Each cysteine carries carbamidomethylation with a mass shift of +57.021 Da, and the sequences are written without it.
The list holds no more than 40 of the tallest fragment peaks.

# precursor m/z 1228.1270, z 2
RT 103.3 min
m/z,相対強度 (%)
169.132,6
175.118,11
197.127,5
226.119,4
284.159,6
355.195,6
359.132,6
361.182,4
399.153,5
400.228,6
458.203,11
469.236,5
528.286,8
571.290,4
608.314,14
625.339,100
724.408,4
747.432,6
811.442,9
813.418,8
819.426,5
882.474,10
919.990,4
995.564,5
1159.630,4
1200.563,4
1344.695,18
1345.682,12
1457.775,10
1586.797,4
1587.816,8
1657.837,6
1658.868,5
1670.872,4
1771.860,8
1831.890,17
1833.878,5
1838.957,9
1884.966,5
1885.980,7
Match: VGWDILNAELGEYIASVPPQQR
Confidence: 0.99
PTMs: none
Theoretical neutral mass: 2454.2543 Da
Cleavages seen: 13 of 21
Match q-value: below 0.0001
Precursor neutral mass: 2454.239 Da
Interpreted peaks:
| m/z | ion |
|---|---|
| 175.118 | y1 |
| 528.286 | y4 |
| 625.339 | y5 |
| 724.408 | y6 |
| 811.442 | y7 |
| 882.474 | y8 |
| 995.564 | y9 |
| 1344.695 | y12 |
| 1457.775 | y13 |
| 1586.797 | y14 |
| 1657.837 | y15 |
| 1884.966 | y17 |
| 458.203 | b4 |
| 571.290 | b5 |
| 608.314 | y5-NH3 |
| 169.132 | internal-VP-CO |
| 197.127 | internal-VP |
| 226.119 | internal-PQ |
| 284.159 | internal-SVP |
| 355.195 | internal-ASVP |
| 359.132 | internal-GWD |
| 1885.980 | y17 isotope |

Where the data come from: Sample from Nitrospira moscoviensis. Experimental condition: run type: fraction series; strain: M-1; genome: NZ_CP011801.1; material: cells; medium: NOB mineral salts medium with nitrite; setting: membrane bioreactor, steady state; extract: soluble protein fraction, high pH reversed-phase fractionated; fraction: high pH fraction 6. The digesting enzyme was trypsin. Instrument | Q Exactive.